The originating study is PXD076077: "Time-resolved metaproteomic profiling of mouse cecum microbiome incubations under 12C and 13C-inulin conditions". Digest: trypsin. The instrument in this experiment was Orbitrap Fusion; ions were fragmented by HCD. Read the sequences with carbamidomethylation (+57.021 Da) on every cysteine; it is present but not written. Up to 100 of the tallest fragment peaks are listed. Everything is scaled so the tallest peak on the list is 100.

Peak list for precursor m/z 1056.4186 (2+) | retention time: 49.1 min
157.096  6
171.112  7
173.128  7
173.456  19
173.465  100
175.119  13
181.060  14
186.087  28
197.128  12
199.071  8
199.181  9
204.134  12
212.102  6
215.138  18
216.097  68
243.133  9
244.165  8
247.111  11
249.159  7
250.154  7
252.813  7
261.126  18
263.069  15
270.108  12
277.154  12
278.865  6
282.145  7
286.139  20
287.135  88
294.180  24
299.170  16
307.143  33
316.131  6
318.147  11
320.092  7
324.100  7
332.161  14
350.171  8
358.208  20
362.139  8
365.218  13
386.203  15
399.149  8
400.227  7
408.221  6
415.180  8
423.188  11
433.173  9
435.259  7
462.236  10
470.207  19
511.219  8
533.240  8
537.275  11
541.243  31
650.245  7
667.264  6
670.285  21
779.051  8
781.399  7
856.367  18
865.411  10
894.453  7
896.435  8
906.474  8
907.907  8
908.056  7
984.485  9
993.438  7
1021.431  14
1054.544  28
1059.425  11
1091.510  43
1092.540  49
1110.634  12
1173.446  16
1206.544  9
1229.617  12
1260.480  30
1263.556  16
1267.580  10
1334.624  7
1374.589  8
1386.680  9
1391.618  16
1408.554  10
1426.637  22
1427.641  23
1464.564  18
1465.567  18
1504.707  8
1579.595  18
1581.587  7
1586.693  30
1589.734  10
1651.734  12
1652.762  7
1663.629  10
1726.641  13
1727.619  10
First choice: SQAVM(ox)DGFSDSDWEAYCK, 0.99
PTMs: oxidation on M5
Calculated monoisotopic mass: 2110.8248 Da
Mass error: -1.0 ppm
Residues whose order the peaks leave open: S1-Q2, G7-F8, D10-D12, C17-K18
What each peak is:
287.135 b3
216.097 b2
307.143 y2
541.243 y4
1260.480 y10
670.285 y5
358.208 a4
470.207 y3
856.367 y6
1465.567 y12 iso1
1464.564 y12
1579.595 y13
1173.446 y9
386.203 b4
1726.641 y14
270.108 b3-NH3
318.147 int. AVM(ox)
433.173 int. AVM(ox)D
199.071 b2-NH3
533.240 b5
362.139 int. VM(ox)D
320.092 int. M(ox)DG
Probably co-isolated: ANLYDGSYHPVDSSELAFK [z=2] - b2 186.087, y2 294.180, b3 299.170, y3 365.218, b4 462.236, y8 896.435, b9 1021.431, y11 1229.617